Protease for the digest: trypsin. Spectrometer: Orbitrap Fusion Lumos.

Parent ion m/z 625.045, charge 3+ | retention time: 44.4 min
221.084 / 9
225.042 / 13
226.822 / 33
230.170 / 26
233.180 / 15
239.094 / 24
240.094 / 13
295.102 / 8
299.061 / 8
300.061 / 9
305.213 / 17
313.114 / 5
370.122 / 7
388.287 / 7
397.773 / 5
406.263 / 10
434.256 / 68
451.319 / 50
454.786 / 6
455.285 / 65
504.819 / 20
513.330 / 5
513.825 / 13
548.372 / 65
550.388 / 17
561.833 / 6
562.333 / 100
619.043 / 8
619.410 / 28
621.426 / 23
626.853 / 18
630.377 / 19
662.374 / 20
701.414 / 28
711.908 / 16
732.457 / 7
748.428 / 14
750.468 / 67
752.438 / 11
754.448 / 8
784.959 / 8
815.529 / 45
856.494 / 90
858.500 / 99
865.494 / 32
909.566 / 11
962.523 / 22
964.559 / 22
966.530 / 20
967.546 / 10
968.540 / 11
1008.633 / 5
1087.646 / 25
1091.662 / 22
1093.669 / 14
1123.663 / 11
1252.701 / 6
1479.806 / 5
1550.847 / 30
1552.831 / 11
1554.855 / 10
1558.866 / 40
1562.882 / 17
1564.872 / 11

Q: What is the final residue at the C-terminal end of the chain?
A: K = lysine.

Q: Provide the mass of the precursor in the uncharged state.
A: Take the m/z, subtract 1.00728, multiply what remains by 3, and you get 1872.113 Da.

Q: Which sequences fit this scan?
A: (+304.21)-GK(+304.21)DVN(+0.98)EAVK(+304.21)
Estimated probability: 99%
Other candidates: none

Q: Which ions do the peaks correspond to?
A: 451.319 (y1) | 550.388 (y2) | 621.426 (y3) | 750.468 (y4) | 865.494 (y5) | 964.559 (y6) | 397.773 (b2 2+) | 909.566 (b3) | 455.285 (b3 2+) | 1008.633 (b4) | 504.819 (b4 2+) | 1123.663 (b5) | 562.333 (b5 2+) | 1252.701 (b6) | 626.853 (b6 2+) | 662.374 (b7 2+) | 711.908 (b8 2+) | 732.457 (y4-H2O) | 619.043 (precursor-H2O 3+) | 305.213 (whole tag)